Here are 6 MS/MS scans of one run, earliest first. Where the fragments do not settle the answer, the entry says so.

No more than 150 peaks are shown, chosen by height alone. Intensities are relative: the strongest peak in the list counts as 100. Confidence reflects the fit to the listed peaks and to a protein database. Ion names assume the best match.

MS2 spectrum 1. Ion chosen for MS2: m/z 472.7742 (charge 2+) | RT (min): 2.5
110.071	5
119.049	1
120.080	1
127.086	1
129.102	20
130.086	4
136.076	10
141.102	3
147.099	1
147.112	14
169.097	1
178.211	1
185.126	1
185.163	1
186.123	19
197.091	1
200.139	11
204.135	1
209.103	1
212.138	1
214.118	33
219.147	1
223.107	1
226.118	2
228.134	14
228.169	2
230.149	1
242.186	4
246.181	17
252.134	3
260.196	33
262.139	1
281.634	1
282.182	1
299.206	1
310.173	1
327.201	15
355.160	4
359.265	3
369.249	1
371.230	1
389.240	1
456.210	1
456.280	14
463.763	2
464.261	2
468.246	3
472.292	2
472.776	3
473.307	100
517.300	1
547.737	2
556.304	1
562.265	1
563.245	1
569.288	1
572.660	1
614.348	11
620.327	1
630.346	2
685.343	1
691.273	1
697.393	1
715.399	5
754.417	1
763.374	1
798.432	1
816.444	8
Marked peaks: y(1) +K at 147.112, y(2) +L at 260.196, y(3) +E at 389.240, y(4) +Q at 517.300, y(5) +P at 614.348, y(6) +T at 715.399, y(7) +T at 816.444, b(2) +KT at 230.149, b(5) +TPQ at 556.304, b(6) +E at 685.343, b(7) +L at 798.432, y(1)-H2O at 129.102, y(1)-NH3 at 130.086, y(2)-H2O at 242.186, y(3)-H2O at 371.230, y(6)-H2O at 697.393, b(2)-H2O at 212.138, prec-H2O²⁺ at 463.763, prec-NH3²⁺ at 464.261, prec²⁺ at 472.776, internal-PQE at 355.160, internal-TPQE at 456.210, internal-PQEL at 468.246
Proposed peptides: {"KTTPQELK": "almost certain"}
Calculated mass: 943.5338 Da
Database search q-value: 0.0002

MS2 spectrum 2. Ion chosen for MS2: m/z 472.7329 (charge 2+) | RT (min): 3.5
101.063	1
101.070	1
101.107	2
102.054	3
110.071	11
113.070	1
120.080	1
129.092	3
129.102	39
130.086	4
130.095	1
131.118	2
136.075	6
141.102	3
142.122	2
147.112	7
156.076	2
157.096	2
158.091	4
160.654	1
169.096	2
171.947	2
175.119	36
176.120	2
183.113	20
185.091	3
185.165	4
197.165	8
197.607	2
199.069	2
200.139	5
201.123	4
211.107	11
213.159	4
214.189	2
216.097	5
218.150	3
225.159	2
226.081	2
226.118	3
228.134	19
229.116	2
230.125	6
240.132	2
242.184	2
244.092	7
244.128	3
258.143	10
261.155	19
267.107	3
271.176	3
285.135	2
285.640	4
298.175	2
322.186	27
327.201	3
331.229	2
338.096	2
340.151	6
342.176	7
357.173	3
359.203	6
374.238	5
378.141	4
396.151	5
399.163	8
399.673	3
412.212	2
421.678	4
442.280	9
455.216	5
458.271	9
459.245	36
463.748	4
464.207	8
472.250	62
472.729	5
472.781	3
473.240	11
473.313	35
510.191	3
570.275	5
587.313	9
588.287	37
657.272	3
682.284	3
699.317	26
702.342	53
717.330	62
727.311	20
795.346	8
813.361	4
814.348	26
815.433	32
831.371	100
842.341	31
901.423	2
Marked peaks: y(1) +R at 175.119, y(2) +F at 322.186, y(3) +H at 459.245, y(4) +E at 588.287, y(5) +E at 717.330, y(6) +N at 831.371, b(2) +LN at 228.134, b(3) +E at 357.173, y(1)-NH3 at 158.091, y(4)-H2O at 570.275, y(4)-H2O²⁺ at 285.640, y(5)-H2O at 699.317, y(6)-H2O at 813.361, y(6)-NH3 at 814.348, b(2)-NH3 at 211.107, b(3)-NH3 at 340.151, a(2) at 200.139, prec²⁺ at 472.729, internal-NE-CO at 216.097, internal-NE-H2O at 226.081, internal-NE at 244.092, internal-EH at 267.107, internal-HF at 285.135, internal-EEH-H2O at 378.141, internal-EEH at 396.151, internal-NEEH at 510.191, E immonium at 102.054, H immonium at 110.071, F immonium at 120.080, y(1) iso1 at 176.120
Proposed peptides: {"LNEEHFR": "almost certain"}
Calculated mass: 943.4512 Da
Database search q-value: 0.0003

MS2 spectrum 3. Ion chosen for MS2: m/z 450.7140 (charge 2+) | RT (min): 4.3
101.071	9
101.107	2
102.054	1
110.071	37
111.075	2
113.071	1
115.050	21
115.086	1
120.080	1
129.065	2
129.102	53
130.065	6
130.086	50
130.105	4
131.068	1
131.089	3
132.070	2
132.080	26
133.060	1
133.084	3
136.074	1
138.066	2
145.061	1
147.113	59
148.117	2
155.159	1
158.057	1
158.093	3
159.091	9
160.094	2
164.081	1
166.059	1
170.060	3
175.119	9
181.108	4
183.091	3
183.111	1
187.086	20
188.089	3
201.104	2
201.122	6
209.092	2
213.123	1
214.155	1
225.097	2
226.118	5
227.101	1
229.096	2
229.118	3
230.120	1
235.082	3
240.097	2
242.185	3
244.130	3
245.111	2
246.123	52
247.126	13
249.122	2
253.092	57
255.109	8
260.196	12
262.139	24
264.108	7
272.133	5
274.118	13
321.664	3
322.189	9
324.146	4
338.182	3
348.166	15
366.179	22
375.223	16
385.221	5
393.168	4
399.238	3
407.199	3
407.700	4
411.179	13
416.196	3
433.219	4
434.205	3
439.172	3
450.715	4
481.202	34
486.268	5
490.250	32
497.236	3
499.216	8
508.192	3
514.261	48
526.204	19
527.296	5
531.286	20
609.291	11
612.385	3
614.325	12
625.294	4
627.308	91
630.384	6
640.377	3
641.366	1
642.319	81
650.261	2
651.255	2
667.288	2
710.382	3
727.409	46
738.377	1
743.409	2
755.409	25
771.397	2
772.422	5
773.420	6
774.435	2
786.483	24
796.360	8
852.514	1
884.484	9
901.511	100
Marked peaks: y(1) +K at 147.113, y(2) +D at 262.139, y(3) +I at 375.223, y(4) +D at 490.250, y(5) +H at 627.308, y(6)²⁺ +W at 407.199, b(2) +SW at 274.118, b(3) +H at 411.179, b(4) +D at 526.204, y(1)-H2O at 129.102, y(1)-NH3 at 130.086, y(2)-H2O at 244.130, y(2)-NH3 at 245.111, y(6)-NH3 at 796.360, b(3)-H2O at 393.168, b(4)-H2O at 508.192, a(2) at 246.123, prec²⁺ at 450.715, internal-HDI at 366.179, internal-WHD at 439.172, internal-HDID at 481.202, K immonium at 101.107, H immonium at 110.071, W immonium at 159.091, H immonium iso1 at 111.075, y(1)-H2O iso1 at 130.105, y(1)-NH3 iso1 at 131.089, y(1) iso1 at 148.117, W immonium iso1 at 160.094, a(2) iso1 at 247.126
Proposed peptides: {"SWHDIDK": "almost certain"}
Calculated mass: 899.4137 Da
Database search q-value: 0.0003

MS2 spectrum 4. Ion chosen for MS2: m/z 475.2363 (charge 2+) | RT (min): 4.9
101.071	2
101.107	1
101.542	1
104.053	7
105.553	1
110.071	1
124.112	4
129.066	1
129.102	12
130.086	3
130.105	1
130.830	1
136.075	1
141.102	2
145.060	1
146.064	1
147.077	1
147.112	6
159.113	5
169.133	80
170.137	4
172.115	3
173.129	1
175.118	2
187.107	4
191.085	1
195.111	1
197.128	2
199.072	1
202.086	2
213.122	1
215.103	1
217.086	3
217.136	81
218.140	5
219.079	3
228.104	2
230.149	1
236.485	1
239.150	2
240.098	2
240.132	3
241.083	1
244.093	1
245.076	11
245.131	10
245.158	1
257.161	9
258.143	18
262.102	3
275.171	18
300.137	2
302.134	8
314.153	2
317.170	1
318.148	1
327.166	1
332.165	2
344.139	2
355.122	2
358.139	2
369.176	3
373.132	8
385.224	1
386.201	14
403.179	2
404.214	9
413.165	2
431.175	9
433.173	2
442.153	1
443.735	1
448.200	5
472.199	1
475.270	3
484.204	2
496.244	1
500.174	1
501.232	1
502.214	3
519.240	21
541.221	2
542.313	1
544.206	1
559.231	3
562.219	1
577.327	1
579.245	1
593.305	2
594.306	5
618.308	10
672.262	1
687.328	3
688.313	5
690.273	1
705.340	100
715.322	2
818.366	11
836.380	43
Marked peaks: y(1) +K at 147.112, y(2) +Q at 275.171, y(3) +E at 404.214, y(4) +D at 519.240, y(5) +V at 618.308, y(6) +S at 705.340, y(7) +M at 836.380, b(2) +IM at 245.131, b(3) +S at 332.165, y(1)-H2O at 129.102, y(1)-NH3 at 130.086, y(2)-H2O at 257.161, y(2)-NH3 at 258.143, y(3)-H2O at 386.201, y(4)-H2O at 501.232, y(4)-NH3 at 502.214, y(6)-H2O at 687.328, y(6)-NH3 at 688.313, y(7)-H2O at 818.366, b(3)-H2O at 314.153, a(2) at 217.136, internal-SV-CO at 159.113, internal-SV at 187.107, internal-MS-CO at 191.085, internal-VD at 215.103, internal-MS at 219.079, internal-DE at 245.076, internal-MSV-H2O at 300.137, internal-SVD at 302.134, internal-MSV at 318.148, internal-DEQ-H2O at 355.122, internal-DEQ at 373.132, internal-SVDE at 431.175, internal-MSVD at 433.173, Q immonium at 101.071, K immonium at 101.107, M immonium at 104.053, y(1)-H2O iso1 at 130.105, a(2) iso1 at 218.140
Proposed peptides: {"IMSVDEQK": "almost certain"}
Calculated mass: 948.4586 Da
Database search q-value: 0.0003

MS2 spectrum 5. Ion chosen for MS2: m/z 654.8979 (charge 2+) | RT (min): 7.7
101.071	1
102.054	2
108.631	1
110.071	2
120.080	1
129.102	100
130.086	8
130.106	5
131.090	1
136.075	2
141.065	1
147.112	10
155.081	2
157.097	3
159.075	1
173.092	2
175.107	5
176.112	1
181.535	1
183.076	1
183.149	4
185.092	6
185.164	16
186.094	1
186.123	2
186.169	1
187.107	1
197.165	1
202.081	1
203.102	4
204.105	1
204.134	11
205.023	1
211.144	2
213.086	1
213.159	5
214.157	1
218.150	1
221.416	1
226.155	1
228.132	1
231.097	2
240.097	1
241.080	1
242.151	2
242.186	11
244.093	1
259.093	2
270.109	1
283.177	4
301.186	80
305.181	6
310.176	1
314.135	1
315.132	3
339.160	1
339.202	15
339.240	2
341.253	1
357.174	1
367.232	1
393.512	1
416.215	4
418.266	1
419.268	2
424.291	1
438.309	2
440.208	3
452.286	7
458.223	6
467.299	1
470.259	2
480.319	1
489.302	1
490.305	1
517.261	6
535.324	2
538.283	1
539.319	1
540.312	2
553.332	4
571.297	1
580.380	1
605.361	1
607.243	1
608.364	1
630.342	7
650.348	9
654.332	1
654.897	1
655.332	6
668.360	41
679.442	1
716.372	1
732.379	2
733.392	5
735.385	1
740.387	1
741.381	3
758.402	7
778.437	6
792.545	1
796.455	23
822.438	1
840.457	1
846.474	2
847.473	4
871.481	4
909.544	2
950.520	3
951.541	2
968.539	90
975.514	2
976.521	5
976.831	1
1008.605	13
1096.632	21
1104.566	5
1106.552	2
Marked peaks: y(1) +K at 147.112, y(2) +G at 204.134, y(3) +P at 301.186, y(4) +D at 416.215, y(5) +T at 517.261, y(6) +L at 630.342, y(7) +Q at 758.402, y(8) +I at 871.481, y(9) +P at 968.539, y(10) +K at 1096.632, y(11)²⁺ +L at 605.361, b(2) +VL at 213.159, b(3) +K at 341.253, b(4) +P at 438.309, b(6) +IQ at 679.442, b(9) +LTD at 1008.605, b(10)²⁺ +P at 553.332, y(1)-H2O at 129.102, y(1)-NH3 at 130.086, y(2)-H2O at 186.123, y(2)-NH3 at 187.107, y(3)-H2O at 283.177, y(7)-H2O at 740.387, y(7)-NH3 at 741.381, y(9)-H2O at 950.520, y(10)-NH3²⁺ at 540.312, a(2) at 185.164, prec²⁺ at 654.897, internal-PG at 155.081, internal-PI-CO at 183.149, internal-DP-CO at 185.092, internal-PI at 211.144, internal-DP at 213.086, internal-KP at 226.155, internal-IQ at 242.151, internal-LK at 242.186, internal-DPG at 270.109, internal-TDP at 314.135, internal-PIQ at 339.202, internal-LKP at 339.240, internal-PIQL at 452.286, internal-QLTD at 458.223, internal-KPIQ at 467.299, internal-PIQLTD at 668.360, Q immonium at 101.071, y(1)-H2O iso1 at 130.106, y(1)-NH3 iso1 at 131.090, internal-DP-CO iso1 at 186.094, a(2) iso1 at 186.169
Proposed peptides: {"VLKPIQLTDPGK": "almost certain"}
Calculated mass: 1307.7813 Da
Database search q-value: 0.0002

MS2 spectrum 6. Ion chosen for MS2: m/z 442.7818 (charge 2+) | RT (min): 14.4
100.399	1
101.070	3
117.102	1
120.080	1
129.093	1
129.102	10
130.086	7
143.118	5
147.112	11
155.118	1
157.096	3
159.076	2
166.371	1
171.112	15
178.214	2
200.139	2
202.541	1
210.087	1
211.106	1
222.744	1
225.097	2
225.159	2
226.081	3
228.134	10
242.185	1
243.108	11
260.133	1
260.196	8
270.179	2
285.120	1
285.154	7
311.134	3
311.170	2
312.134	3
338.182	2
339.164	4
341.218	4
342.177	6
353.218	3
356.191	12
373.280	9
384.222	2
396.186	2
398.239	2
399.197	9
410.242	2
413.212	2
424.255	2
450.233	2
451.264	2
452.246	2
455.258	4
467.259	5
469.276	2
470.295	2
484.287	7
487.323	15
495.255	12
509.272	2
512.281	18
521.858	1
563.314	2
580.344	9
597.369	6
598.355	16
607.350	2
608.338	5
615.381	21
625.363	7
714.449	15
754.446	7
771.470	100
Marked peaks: y(1) +K at 147.112, y(2) +I at 260.196, y(3) +L at 373.280, y(4) +N at 487.323, y(6) +NL at 714.449, y(7) +G at 771.470, b(2) +LG at 171.112, b(3) +N at 285.154, b(4) +L at 398.239, b(5) +N at 512.281, b(6) +L at 625.363, y(1)-H2O at 129.102, y(1)-NH3 at 130.086, y(2)-H2O at 242.185, y(4)-NH3 at 470.295, y(7)-NH3 at 754.446, b(5)-NH3 at 495.255, b(6)-H2O at 607.350, b(6)-NH3 at 608.338, a(2) at 143.118, a(5) at 484.287, a(6) at 597.369, internal-NL-CO at 200.139, internal-NL at 228.134, internal-LNL at 341.218, internal-NLN at 342.177, internal-GNLN at 399.197, internal-NLNL at 455.258
Proposed peptides: {"LGNLNLIK": "about even", "LGNLNLLK": "about even"}
These differ only by I and L, which have the same mass.

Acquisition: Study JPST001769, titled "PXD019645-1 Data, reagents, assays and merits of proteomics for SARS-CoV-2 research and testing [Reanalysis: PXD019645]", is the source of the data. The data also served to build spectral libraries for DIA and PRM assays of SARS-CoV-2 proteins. Digest: trypsin. MS used: Orbitrap Fusion Lumos.